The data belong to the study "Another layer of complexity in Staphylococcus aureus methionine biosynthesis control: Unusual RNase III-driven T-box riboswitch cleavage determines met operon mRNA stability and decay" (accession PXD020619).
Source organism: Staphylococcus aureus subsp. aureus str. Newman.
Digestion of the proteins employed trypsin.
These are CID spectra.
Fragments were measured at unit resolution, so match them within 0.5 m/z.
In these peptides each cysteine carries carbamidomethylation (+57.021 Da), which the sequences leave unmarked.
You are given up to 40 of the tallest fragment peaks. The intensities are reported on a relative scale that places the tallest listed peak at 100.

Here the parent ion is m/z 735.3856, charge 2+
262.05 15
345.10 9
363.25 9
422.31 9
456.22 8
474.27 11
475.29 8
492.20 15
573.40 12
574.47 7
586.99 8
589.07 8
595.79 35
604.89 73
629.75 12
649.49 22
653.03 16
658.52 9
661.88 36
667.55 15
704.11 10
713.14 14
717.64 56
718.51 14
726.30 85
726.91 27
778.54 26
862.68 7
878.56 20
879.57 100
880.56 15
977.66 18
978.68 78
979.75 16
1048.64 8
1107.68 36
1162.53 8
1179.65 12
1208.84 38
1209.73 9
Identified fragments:
y3+	422.31
y5+	649.49
y6+	778.54
y7+	879.57
y8+	978.68
y9+	1107.68
y10+	1208.84
y10++	604.89
y11++	661.88
b3+	363.25
b4+	492.20
b9+	1048.64
b10+	1179.65
b11++	658.52
y7-NH3+	862.68
y11-H2O++	653.03
b3-H2O+	345.10
b4-H2O+	474.27
b5-H2O+	573.40
b10-NH3+	1162.53
p-H2O++	726.30
y7+ 13C	880.56
y8+ 13C	979.75
y10+ 13C	1209.73
Candidate peptides:
#1 FNTEVTENLMK(+8)K(+8) - near certain, 99%
Elemental formula: C51[13C]12H104N12[15N]4O21S; Calculated mass: 1468.7567 Da; Precursor error: -0.0 ppm; Share of listed intensity explained: 70%; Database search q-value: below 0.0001; Protein: Large ribosomal subunit protein uL5 (rplE, A6QJ80)